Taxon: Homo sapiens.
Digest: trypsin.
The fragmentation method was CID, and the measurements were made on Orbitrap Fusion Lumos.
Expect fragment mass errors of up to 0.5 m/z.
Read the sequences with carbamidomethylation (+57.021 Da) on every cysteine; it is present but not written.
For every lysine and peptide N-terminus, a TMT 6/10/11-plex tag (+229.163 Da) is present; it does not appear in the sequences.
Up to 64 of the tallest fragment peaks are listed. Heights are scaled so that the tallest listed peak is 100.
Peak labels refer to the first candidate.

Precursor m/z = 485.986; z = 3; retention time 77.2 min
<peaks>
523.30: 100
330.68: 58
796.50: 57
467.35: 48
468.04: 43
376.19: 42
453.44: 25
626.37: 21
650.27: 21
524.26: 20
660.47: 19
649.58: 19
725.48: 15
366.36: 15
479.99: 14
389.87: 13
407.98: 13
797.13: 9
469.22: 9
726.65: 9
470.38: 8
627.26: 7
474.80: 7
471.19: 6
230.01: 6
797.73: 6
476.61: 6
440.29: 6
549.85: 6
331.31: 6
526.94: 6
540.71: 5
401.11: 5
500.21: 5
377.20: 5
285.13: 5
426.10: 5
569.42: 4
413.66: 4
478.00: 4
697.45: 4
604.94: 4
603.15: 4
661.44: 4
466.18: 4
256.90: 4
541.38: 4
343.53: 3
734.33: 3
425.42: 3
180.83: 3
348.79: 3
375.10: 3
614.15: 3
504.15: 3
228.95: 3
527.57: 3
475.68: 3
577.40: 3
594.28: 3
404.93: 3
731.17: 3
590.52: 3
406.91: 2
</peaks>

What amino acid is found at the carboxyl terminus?
K = lysine.

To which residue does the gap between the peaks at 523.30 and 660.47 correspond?
It works out to 137.17, which fits histidine (H) (residue mass 137.06).

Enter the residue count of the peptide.
Its length is 9 residues.

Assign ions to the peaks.
376.19 (y(1) +K); 523.30 (y(2) +F); 660.47 (y(3) +H); 330.68 (y(3)++); 366.36 (y(4)++ +A); 569.42 (b(3) +LLL); 626.37 (b(4) +G); 725.48 (b(5) +V); 796.50 (b(6) +A); 467.35 (b(7)++ +H); 389.87 (b(6)-H2O++); 479.99 (precursor-H2O+++); 377.20 (y(1) isotope); 524.26 (y(2) isotope); 627.26 (b(4) isotope); 661.44 (y(3) isotope); 726.65 (b(5) isotope)

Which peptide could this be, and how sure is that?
{"LLLGVAHFK": "confident"}

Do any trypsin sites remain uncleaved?
None were missed.

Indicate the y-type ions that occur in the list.
y1, y2, y3 and y4.

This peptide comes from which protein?
Pigment epithelium-derived factor (SERPINF1, P36955), residues 206 to 214.

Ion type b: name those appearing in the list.
b3, b4, b5, b6 and b7.